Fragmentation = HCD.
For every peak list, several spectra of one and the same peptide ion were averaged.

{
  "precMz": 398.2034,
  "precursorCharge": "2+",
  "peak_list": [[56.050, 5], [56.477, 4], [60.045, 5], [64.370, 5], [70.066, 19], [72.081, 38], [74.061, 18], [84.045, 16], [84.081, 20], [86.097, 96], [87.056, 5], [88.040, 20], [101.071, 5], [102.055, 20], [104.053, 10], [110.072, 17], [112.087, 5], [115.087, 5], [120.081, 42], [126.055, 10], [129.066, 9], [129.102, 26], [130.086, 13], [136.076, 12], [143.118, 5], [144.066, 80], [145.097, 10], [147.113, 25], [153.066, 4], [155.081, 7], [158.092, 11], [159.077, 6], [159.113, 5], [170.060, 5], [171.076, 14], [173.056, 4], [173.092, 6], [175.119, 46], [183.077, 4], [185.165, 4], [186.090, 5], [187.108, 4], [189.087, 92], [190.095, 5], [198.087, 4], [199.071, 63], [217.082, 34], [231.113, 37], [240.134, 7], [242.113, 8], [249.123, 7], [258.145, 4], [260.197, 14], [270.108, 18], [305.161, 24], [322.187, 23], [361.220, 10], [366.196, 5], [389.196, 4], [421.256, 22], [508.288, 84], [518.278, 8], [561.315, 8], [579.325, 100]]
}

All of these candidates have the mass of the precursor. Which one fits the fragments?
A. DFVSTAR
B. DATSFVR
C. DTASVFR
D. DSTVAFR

C, i.e. DTASVFR. Compare the matched b and y ions: 1 for A, 4 for B, 6 for C and 2 for D.

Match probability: 99%
Matched peaks:
579.325,y(5)
189.087,a(2)
508.288,y(4)
199.071,b(2)-H2O
175.119,y(1)
120.081,imm F
72.081,imm V
217.082,b(2)
305.161,y(2)-NH3
322.187,y(2)
421.256,y(3)
88.040,a(1)
74.061,imm T
270.108,b(3)-H2O
158.092,y(1)-NH3
145.097,int TA-CO
561.315,y(5)-H2O
240.134,int ASV-H2O
155.081,int TA-H2O
173.092,int TA
159.077,int AS
112.087,imm R-NH3
159.113,int SV-CO
60.045,imm S
187.108,int SV
258.145,int ASV
389.196,precursor-H2O²⁺